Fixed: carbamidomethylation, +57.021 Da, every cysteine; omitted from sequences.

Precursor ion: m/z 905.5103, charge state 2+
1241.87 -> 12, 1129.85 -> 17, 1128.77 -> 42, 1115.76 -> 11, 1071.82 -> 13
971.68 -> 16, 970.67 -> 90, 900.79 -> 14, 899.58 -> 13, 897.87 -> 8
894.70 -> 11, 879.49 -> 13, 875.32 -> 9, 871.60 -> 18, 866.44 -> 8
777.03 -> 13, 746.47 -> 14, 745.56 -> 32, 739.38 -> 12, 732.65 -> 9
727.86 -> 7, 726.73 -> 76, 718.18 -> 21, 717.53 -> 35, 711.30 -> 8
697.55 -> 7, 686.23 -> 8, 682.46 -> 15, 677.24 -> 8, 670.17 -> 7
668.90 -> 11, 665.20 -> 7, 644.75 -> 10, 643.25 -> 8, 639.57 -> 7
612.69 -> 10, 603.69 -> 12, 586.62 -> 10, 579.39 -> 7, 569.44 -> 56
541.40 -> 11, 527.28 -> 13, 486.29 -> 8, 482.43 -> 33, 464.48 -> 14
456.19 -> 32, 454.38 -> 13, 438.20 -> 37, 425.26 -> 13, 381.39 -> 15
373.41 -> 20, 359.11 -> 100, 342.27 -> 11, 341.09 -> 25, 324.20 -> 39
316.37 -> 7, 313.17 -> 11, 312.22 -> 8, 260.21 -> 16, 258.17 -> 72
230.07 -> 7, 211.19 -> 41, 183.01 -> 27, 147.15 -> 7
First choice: (+43.01)-DVTPLLGTPQPFQILK
Confidence: very likely, 85%
PTMs: carbamylation on the N-terminus
Formula: C84H136N20O24
Calculated mass: 1809.0036 Da
Share of listed intensity explained: 58%
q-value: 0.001
Protein match: 30S ribosomal protein S1 (rpsA, A0A1S1P200)
Location: 153-168
Ion assignments:
1241.87 -> 12 = y(11), 1129.85 -> 17 = y(10) isotope, 1128.77 -> 42 = y(10), 1115.76 -> 11 = none, 1071.82 -> 13 = y(9)
971.68 -> 16 = y(8) isotope, 970.67 -> 90 = y(8), 900.79 -> 14 = none, 899.58 -> 13 = none, 897.87 -> 8 = none
894.70 -> 11 = none, 879.49 -> 13 = none, 875.32 -> 9 = none, 871.60 -> 18 = none, 866.44 -> 8 = none
777.03 -> 13 = y(14)++, 746.47 -> 14 = y(6) isotope, 745.56 -> 32 = y(6), 739.38 -> 12 = b(7), 732.65 -> 9 = none
727.86 -> 7 = none, 726.73 -> 76 = y(13)++, 718.18 -> 21 = none, 717.53 -> 35 = y(13)-H2O++, 711.30 -> 8 = none
697.55 -> 7 = none, 686.23 -> 8 = none, 682.46 -> 15 = b(6), 677.24 -> 8 = none, 670.17 -> 7 = none
668.90 -> 11 = none, 665.20 -> 7 = none, 644.75 -> 10 = none, 643.25 -> 8 = none, 639.57 -> 7 = none
612.69 -> 10 = none, 603.69 -> 12 = none, 586.62 -> 10 = none, 579.39 -> 7 = none, 569.44 -> 56 = b(5)
541.40 -> 11 = a(5), 527.28 -> 13 = none, 486.29 -> 8 = none, 482.43 -> 33 = none, 464.48 -> 14 = none
456.19 -> 32 = b(4), 454.38 -> 13 = none, 438.20 -> 37 = b(4)-H2O, 425.26 -> 13 = none, 381.39 -> 15 = none
373.41 -> 20 = y(3), 359.11 -> 100 = b(3), 342.27 -> 11 = none, 341.09 -> 25 = none, 324.20 -> 39 = none
316.37 -> 7 = none, 313.17 -> 11 = none, 312.22 -> 8 = none, 260.21 -> 16 = y(2), 258.17 -> 72 = b(2)
230.07 -> 7 = a(2), 211.19 -> 41 = none, 183.01 -> 27 = none, 147.15 -> 7 = y(1)

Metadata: The analysed material came from Methylorubrum extorquens PA1. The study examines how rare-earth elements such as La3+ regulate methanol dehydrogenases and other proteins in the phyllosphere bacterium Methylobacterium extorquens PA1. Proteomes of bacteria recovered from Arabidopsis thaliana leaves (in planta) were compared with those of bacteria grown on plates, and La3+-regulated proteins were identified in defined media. Experimental condition: strain: PA1; material: bacterial cells. The peptides come from proteins digested with trypsin. Run on Orbitrap Fusion, fragmented with HCD. Fragments were measured at unit resolution, so match them within 0.5 m/z.